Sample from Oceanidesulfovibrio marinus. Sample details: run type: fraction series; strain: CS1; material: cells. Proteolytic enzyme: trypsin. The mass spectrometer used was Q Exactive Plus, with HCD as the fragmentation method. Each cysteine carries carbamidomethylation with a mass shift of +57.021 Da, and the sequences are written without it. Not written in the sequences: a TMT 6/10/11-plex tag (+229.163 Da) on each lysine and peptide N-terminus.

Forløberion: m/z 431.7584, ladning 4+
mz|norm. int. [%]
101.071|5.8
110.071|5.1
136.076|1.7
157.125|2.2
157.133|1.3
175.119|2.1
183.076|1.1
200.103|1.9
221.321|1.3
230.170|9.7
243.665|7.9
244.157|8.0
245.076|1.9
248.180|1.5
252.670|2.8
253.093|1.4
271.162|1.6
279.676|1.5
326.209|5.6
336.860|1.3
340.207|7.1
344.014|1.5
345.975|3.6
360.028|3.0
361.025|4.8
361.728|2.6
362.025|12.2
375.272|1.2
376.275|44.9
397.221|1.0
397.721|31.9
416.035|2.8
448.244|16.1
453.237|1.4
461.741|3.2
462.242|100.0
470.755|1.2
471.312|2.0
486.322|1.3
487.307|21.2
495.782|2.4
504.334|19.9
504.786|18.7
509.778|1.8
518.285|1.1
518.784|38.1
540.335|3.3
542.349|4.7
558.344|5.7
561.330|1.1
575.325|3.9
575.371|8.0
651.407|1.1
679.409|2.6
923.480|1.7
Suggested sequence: LQAHDEILAQK, 0.99
Mods: only the fixed ones
Chemical formula: C71[13C]8H132N18[15N]2O22
Theoretical neutral mass: 1723.0034 Da
Error: +0.6 ppm
Explained intensity: 75%
Protein match: Ribonuclease Y (rny, A0A6P1ZJR1)
Location: 60-70
Protein's organism: Oceanidesulfovibrio marinus
Neutral mass: 1723.004 Da
Order taken from the database: L1-Q2
What each peak is:
b6^2 462.242
y1 376.275
b7^2 518.784
b5^2 397.721
y2-NH3 487.307
y2 504.334
whole tag 230.170
y2-NH3^2 244.157
y3 575.371
b4^2 340.207
Imm-Q 101.071
y3-NH3 558.344
Imm-H 110.071
b3 542.349
b8^2 575.325
y2^2 252.670
b4 679.409
b2 471.312
internal QA 200.103
internal DE 245.076
b7-H2O^2 509.778
b6 923.480
y3-NH3^2 279.676
internal HD 253.093
b6-H2O^2 453.237
y2-H2O 486.322